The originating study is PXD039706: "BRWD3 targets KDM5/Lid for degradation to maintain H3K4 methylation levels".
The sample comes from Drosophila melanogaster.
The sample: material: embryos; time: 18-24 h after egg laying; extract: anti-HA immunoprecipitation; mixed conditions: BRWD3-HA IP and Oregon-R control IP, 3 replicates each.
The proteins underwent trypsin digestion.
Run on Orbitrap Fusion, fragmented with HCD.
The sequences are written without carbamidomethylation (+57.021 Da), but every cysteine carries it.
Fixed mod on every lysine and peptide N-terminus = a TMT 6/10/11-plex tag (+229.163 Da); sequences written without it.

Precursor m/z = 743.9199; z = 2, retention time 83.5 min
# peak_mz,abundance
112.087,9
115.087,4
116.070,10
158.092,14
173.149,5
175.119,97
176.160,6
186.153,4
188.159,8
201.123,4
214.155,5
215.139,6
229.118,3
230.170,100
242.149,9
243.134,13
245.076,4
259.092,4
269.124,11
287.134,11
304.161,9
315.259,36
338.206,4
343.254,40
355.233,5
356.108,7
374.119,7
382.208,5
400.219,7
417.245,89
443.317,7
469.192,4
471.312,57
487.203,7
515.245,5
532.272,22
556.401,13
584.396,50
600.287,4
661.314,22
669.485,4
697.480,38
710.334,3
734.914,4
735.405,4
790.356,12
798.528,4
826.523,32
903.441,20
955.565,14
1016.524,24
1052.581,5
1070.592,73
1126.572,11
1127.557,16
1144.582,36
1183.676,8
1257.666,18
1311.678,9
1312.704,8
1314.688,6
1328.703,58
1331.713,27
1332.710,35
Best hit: IQLLEEDLER
Assignment confidence: firm
Other contenders: none
Mass error: +0.7 ppm; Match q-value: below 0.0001; Precursor neutral mass: 1485.825 Da
Assigned peaks:
- 112.087: imm. R-NH3
- 158.092: y1-NH3
- 175.119: y1
- 201.123: int. DL-CO
- 214.155: int. QL-CO
- 215.139: int. LE-CO
- 229.118: int. DL
- 230.170: tag ion
- 242.149: int. QL
- 243.134: int. LE
- 245.076: int. ED
- 259.092: int. EE
- 287.134: y2-NH3
- 304.161: y2
- 315.259: a1
- 343.254: b1
- 355.233: int. QLL
- 356.108: int. EED-H2O
- 374.119: int. EED
- 400.219: y3-NH3
- 417.245: y3
- 443.317: a2
- 471.312: b2
- 487.203: int. LEED
- 515.245: y4-NH3
- 532.272: y4
- 556.401: a3
- 584.396: b3
- 661.314: y5
- 669.485: a4
- 697.480: b4
- 734.914: precursor-H2O++
- 735.405: precursor-NH3++
- 790.356: y6
- 798.528: a5
- 826.523: b5
- 903.441: y7
- 955.565: b6
- 1016.524: y8
- 1052.581: b7-H2O
- 1070.592: b7
- 1126.572: y9-H2O
- 1127.557: y9-NH3
- 1144.582: y9
- 1183.676: b8